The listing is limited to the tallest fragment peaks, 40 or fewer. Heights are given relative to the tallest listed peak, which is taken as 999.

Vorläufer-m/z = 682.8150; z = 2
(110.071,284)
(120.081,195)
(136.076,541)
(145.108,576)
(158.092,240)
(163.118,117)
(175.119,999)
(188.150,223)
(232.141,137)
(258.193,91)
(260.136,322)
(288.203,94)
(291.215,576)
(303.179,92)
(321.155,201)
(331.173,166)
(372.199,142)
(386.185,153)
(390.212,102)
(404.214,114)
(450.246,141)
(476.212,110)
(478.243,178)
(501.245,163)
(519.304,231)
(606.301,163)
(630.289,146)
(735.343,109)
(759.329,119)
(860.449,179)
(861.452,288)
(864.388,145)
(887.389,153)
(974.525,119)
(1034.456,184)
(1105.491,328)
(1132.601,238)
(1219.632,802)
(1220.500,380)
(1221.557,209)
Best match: [+144.1021]-DAFQEEYYR [0.99]
Modifications: an iTRAQ 4-plex tag on the N-terminus; Elemental formula: C59[13C]3H85N14[15N]O20; Protein's organism: Mus musculus
Fragment matches:
ion	m/z
immonium F	120.081
immonium Y	136.076
cleaved tag	145.108
y1-NH3	158.092
y1	175.119
a1	232.141
b1	260.136
a2	303.179
y2-NH3	321.155
b2	331.173
a3	450.246
int AFQE	476.212
b3	478.243
y3	501.245
b4	606.301
y4	630.289
b5	735.343
y5	759.329
b6	864.388
y6	887.389
y7	1034.456
y8	1105.491

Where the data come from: The origin of the sample is Mus musculus. Sample details: material: sperm; itraq mix: Cmtm4 knockout and wild type. Protein cleavage by trypsin. The spectra were recorded on Q Exactive.